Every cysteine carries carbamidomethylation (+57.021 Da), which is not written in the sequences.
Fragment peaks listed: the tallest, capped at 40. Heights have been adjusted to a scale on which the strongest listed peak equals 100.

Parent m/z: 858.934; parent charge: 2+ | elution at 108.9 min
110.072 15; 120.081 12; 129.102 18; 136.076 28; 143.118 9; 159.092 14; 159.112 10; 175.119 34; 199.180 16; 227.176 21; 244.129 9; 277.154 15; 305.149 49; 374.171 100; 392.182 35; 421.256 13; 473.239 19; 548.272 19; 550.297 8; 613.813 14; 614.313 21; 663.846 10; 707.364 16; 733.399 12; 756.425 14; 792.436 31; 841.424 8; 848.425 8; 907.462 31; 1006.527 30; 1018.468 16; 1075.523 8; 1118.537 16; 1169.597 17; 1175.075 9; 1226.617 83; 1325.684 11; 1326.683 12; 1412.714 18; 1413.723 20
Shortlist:
  [Formyl]-YISVGYVDNKEFVR, probability 85%
Chemical formula: C79H117N19O24
Precursor neutral mass: 1715.853 Da
Order not shown by the fragments: Y1-I2, N9-K10, F12-V13
Fragment matches:
110.072 15 [?]; 120.081 12 [Imm-F]; 129.102 18 [?]; 136.076 28 [Imm-Y]; 143.118 9 [?]; 159.092 14 [?]; 159.112 10 [?]; 175.119 34 [y1]; 199.180 16 [?]; 227.176 21 [?]; 244.129 9 [internal-SVG]; 277.154 15 [a2]; 305.149 49 [b2]; 374.171 100 [b3-H2O]; 392.182 35 [b3]; 421.256 13 [y3]; 473.239 19 [b4-H2O]; 548.272 19 [b5]; 550.297 8 [y4]; 613.813 14 [y10^2]; 614.313 21 [y10^2 iso1]; 663.846 10 [?]; 707.364 16 [?]; 733.399 12 [?]; 756.425 14 [?]; 792.436 31 [y6]; 841.424 8 [?]; 848.425 8 [?]; 907.462 31 [y7]; 1006.527 30 [y8]; 1018.468 16 [?]; 1075.523 8 [?]; 1118.537 16 [?]; 1169.597 17 [y9]; 1175.075 9 [?]; 1226.617 83 [y10]; 1325.684 11 [y11]; 1326.683 12 [y11 iso1]; 1412.714 18 [y12]; 1413.723 20 [y12 iso1]

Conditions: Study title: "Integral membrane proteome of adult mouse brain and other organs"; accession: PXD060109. Species sampled: Mus musculus. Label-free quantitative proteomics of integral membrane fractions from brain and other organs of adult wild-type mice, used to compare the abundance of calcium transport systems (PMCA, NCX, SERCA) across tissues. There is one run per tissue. Sample conditions: genotype: wild type; material: spleen; extract: integral membrane fraction (carbonate-extracted); time: adult. Proteins were digested with trypsin.